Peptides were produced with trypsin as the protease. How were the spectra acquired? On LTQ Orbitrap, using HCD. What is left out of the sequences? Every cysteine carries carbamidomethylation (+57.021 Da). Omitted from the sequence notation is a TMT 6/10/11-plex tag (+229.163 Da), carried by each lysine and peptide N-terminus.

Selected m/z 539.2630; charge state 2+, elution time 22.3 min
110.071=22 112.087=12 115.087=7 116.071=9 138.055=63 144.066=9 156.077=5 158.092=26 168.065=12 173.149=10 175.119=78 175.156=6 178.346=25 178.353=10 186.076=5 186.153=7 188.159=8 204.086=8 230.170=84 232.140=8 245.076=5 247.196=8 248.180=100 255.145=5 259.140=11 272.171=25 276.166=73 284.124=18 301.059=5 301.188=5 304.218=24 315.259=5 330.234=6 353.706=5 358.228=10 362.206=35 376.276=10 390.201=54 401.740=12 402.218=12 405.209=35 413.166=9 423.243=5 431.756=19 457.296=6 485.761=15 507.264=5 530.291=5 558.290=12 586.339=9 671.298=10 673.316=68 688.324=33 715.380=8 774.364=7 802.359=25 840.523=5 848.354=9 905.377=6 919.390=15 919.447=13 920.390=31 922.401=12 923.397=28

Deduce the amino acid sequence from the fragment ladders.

Taking the precursor at m/z 539.2630 with its charge of 2+, we get a neutral mass of 1076.511 Da.

y series, reading in from the C-terminus, initial value water plus a proton (19.018):
y1 175.119: +156.101 = R
y2 276.166: +101.047 = T
y3 405.209: +129.043 = E
y(n) 688.324: +283.115 = a gap (could be P + W, in either order)
Beyond the last y ion, up to the whole peptide (MH+): 389.19 = C(+57.02) with the terminal +229.16

b ions: N-terminus first, starting mass one proton (1.007):
b1 390.201: +389.194 = C(+57.02) with the terminal +229.16
b3 558.290: +168.089 = a gap (could be A + P, in either order)
b4 673.316: +115.026 = D
b5 802.359: +129.043 = E
Taking water and the last b ion from MH+ leaves 257.15 = a gap (could be R + T, in either order)

Reading, N- to C-terminus: C{168.089}DETR (unresolved stretches are given as masses).

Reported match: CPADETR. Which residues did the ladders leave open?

The gap of 168.089 is PA, calculated 168.090.
The whole peptide comes to 1076.512 Da, against 1076.511 measured.

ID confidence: 95%
Peak labels: imm(R-NH3) = 112.09, y1-NH3 = 158.09, y1 = 175.12, cleaved tag = 230.17, y2-NH3 = 259.14, y2 = 276.17, internal-PAD = 284.12, a1 = 362.21, b1 = 390.20, y3 = 405.21, internal-PADE = 413.17, a3 = 530.29, b3 = 558.29, y6-NH3 = 671.30, b4 = 673.32, y6 = 688.32, a5 = 774.36, b5 = 802.36